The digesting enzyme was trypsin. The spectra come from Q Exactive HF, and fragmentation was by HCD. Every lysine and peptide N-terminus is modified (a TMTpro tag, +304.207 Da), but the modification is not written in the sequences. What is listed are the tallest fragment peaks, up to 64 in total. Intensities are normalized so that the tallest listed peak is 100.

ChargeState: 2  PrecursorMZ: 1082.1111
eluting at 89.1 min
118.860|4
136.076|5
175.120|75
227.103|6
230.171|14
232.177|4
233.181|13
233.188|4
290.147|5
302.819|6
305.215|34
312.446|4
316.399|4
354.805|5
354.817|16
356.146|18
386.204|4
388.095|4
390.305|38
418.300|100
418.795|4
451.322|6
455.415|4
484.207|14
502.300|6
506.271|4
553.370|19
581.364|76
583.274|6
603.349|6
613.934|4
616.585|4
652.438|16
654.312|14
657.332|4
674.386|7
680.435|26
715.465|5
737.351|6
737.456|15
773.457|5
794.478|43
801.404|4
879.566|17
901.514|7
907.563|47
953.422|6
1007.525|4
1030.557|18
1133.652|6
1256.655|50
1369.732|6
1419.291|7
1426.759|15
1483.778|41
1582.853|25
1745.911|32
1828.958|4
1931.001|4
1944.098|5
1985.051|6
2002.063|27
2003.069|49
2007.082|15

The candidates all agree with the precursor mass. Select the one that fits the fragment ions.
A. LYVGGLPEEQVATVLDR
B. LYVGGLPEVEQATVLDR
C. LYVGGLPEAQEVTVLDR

Option: A; peptide: LYVGGLPEEQVATVLDR.

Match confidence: 99%
Marked peaks:
418.300	b1
581.364	b2
175.120	y1
1256.655	y11
907.563	b6
794.478	b5
1483.778	y14
390.305	a1
305.215	tag ion
1745.911	y16
680.435	b3
1582.853	y15
553.370	a2
356.146	int. PEE
1030.557	y9
879.566	a6
652.438	a3
1426.759	y13
737.456	b4
654.312	int. PEEQVA
484.207	int. PEEQ
674.386	y6
901.514	y8
227.103	int. PE
583.274	int. PEEQV
502.300	y4
1369.732	y12
1133.652	b8
603.349	y5
290.147	y2
773.457	y7
136.076	imm(Y)
386.204	y3-NH3